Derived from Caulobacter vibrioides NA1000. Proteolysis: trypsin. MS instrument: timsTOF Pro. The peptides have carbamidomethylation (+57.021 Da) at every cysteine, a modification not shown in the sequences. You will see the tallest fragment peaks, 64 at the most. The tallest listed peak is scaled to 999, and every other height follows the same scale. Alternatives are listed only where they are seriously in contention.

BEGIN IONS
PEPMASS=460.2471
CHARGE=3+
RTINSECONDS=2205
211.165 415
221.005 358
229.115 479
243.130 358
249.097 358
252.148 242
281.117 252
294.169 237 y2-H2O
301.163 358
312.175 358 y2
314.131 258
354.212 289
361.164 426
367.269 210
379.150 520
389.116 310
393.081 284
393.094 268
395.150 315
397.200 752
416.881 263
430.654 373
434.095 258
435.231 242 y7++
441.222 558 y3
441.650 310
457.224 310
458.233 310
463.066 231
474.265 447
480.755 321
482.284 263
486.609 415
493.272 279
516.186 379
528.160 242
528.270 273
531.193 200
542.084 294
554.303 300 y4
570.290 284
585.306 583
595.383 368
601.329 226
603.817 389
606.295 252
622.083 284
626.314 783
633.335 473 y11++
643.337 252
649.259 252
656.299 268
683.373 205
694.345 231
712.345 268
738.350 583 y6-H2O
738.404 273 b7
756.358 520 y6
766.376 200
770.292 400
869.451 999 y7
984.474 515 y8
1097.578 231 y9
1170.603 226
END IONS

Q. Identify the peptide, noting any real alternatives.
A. {"IPALDIDSLEHR": "firm"}

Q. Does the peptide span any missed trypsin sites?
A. No.